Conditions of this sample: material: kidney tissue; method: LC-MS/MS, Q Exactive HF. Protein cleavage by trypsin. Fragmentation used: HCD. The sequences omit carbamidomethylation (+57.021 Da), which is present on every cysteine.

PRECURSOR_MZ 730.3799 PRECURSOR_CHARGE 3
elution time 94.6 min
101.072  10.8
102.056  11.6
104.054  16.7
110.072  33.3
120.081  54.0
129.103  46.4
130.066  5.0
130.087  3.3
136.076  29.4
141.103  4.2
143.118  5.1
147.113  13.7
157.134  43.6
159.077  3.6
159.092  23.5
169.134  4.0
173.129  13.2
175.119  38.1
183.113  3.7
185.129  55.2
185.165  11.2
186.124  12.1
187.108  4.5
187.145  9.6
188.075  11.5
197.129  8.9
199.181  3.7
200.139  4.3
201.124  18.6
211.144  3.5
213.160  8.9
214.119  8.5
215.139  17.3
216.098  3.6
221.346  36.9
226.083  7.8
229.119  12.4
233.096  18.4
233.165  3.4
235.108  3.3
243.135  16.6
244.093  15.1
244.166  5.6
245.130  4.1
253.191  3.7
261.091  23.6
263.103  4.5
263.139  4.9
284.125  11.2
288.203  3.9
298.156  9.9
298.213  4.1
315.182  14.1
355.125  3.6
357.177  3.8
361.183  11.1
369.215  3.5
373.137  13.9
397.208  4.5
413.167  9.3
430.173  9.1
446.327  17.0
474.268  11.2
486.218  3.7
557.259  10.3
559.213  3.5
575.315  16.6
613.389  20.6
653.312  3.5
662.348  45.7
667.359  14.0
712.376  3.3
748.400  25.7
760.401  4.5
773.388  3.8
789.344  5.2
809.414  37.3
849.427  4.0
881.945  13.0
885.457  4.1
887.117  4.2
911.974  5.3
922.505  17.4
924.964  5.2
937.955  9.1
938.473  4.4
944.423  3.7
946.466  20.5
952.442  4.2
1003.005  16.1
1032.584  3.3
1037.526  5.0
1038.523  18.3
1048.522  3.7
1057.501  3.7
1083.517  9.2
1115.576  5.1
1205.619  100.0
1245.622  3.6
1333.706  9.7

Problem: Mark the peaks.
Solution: 175.119 (y1 +R) | 361.183 (y3 +GE) | 474.268 (y4 +L) | 575.315 (y5 +T) | 662.348 (y6 +S) | 809.414 (y7 +F) | 922.505 (y8 +I) | 1037.526 (y9 +D) | 1205.619 (y11 +PA) | 1333.706 (y12 +K) | 667.359 (y12(2+)) | 760.401 (y13(2+) +W) | 881.945 (y15(2+) +NE) | 946.466 (y16(2+) +E) | 1003.005 (y17(2+) +I) | 1038.523 (y18(2+) +A) | 185.129 (b2 +IA) | 298.213 (b3 +I) | 937.955 (y16-NH3(2+)) | 653.312 (b6-NH3) | 849.427 (b15-H2O(2+)) | 157.134 (a2) | 187.145 (int. TL-CO) | 197.129 (int. TL-H2O) | 201.124 (int. DI-CO) | 215.139 (int. TL) | 216.098 (int. EN-CO) | 226.083 (int. EN-H2O) | 229.119 (int. DI) | 235.108 (int. FS) | 243.135 (int. IE) | 244.093 (int. EN) | 284.125 (int. PAD) | 315.182 (int. WK) | 355.125 (int. ENE-H2O) | 357.177 (int. IEN) | 373.137 (int. ENE) | 397.208 (int. PADI) | 430.173 (int. NEW) | 486.218 (int. IENE) | 559.213 (int. ENEW) | 102.056 (imm(E)) | 120.081 (imm(F)) | 159.092 (imm(W))

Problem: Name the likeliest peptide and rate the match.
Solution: IAIENEWKPADIFSTLGER - 0.99

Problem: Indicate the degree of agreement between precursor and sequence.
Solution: +0.7 ppm, based on a calculated m/z of 730.3794.

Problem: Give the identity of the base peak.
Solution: The peak at m/z 1205.619 comes from y11, that is, the last 11 residues (PADIFSTLGER), charge 1+.

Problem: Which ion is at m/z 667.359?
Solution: Assignment for m/z 667.359: y12(2+), i.e. the last 12 residues (KPADIFSTLGER), charge 2+.